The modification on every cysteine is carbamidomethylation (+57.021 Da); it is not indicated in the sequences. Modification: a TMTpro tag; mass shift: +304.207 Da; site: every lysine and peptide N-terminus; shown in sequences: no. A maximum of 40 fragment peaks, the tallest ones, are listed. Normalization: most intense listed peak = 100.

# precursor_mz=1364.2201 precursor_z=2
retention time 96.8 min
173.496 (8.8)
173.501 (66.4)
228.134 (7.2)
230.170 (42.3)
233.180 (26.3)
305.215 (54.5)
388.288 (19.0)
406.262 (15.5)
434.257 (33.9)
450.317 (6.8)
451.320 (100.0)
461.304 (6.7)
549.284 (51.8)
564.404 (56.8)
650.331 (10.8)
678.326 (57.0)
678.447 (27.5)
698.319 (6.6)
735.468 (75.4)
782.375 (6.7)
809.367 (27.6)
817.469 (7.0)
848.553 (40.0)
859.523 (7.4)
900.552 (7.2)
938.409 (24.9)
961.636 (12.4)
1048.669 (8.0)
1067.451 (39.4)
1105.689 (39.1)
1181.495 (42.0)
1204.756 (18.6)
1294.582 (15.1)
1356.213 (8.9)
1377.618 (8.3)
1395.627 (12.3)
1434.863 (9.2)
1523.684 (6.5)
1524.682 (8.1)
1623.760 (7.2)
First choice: EDEMEENLTQVGSILGNLK (very high, 99%)
Calculated monoisotopic mass: 2726.4294 Da
Intensity explained: 77%
Bonds covered: 18 of 18
Source protein: Synaptosomal-associated protein 23 (Snap23, O70377)
Organism: Rattus norvegicus
Measured neutral mass: 2726.426 Da
Assignments: {"y1+": 451.320, "y2+": 564.404, "y3+": 678.447, "y4+": 735.468, "y5+": 848.553, "y6+": 961.636, "y7+": 1048.669, "y8+": 1105.689, "y9+": 1204.756, "b1+": 434.257, "b2+": 549.284, "b3+": 678.326, "b4+": 809.367, "b5+": 938.409, "b6+": 1067.451, "b7+": 1181.495, "b8+": 1294.582, "b9+": 1395.627, "b10+": 1523.684, "b9-H2O+": 1377.618, "a1+": 406.262, "a3+": 650.331, "NL internal": 228.134, "intact tag": 305.215, "b10+ isotope": 1524.682}

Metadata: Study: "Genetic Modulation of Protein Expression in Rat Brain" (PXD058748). The sample material stems from Rattus norvegicus. Experimental condition: material: whole brain. The protease used was trypsin. Mass spectrometer Orbitrap Fusion, fragmentation HCD.